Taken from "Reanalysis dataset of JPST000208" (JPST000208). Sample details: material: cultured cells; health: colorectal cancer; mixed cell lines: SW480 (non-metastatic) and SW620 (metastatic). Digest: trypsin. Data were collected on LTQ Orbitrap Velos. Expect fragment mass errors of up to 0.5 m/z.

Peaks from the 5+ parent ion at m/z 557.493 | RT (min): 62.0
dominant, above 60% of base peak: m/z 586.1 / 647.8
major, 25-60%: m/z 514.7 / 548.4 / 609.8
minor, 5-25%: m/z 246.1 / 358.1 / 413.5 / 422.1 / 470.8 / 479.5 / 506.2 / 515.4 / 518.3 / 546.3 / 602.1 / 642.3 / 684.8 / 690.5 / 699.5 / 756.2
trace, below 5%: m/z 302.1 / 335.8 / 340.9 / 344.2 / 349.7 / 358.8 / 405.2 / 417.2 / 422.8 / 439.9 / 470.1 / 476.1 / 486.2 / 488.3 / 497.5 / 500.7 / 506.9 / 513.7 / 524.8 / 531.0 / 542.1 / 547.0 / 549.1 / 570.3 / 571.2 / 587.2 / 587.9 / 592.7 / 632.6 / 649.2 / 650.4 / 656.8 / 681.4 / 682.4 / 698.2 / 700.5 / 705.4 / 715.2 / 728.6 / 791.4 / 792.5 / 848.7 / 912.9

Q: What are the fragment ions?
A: y2 at 246.1, y15(3+) at 548.4, y16(3+) at 586.1, y17(3+) at 609.8, y18(3+) at 647.8, y19(3+) at 690.5, b3 at 417.2, b6 at 715.2, b9(2+) at 514.7

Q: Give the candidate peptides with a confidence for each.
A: KQC(+57.02)ANLQNAIADAEQRGELALKDAR [0.99]

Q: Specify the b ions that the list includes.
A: b3, b6 and b9.

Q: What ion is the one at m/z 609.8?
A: That peak, m/z 609.8, is y17(3+): the last 17 residues (AIADAEQRGELALKDAR), charge 3+.

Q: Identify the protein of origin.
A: Keratin, type II cytoskeletal 5 (KRT5, P13647), residues 405 to 429.

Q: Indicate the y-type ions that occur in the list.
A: y2, y15, y16, y17, y18 and y19.